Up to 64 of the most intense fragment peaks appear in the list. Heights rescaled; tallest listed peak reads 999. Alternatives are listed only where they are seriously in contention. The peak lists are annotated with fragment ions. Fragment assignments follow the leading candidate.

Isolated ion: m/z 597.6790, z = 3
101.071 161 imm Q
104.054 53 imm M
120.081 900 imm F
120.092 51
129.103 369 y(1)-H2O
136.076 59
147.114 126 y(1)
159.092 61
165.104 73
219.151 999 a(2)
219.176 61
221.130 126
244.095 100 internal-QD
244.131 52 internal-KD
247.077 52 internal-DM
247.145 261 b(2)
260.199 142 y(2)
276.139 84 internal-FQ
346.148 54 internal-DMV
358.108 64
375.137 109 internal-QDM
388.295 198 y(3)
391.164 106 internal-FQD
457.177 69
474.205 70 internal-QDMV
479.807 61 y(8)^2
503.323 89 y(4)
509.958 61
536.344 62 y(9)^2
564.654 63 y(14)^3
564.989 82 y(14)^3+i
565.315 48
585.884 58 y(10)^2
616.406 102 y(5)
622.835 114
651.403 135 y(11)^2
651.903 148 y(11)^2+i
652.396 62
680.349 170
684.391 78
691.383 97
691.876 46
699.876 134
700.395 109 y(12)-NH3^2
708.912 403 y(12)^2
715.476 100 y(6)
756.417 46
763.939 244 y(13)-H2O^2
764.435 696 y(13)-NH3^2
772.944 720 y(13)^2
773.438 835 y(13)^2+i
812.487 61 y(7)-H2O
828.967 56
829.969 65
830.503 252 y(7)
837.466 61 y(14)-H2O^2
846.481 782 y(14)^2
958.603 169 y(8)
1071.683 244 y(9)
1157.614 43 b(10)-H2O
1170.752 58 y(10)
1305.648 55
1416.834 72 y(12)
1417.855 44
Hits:
  VFQDMVLKDVLDKLK: 0.99
Chemical formula: C82H139N19O23S | Calculated monoisotopic mass: 1790.0012 Da | Precursor mass error: +7.8 ppm | Matched intensity: 85% | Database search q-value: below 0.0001 | Neutral mass: 1790.015 Da | Order not fixed by the main ion series: none

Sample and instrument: The sample: material: cells; genotype: wild type; treatment: electron donor: methanol; dose: 20 mM; medium: sulfate basal medium with cobalt and vitamin B12; time: mid-exponential phase. Proteolysis: trypsin. For these measurements the instrument was Orbitrap Exploris 480 and fragmentation was done by HCD.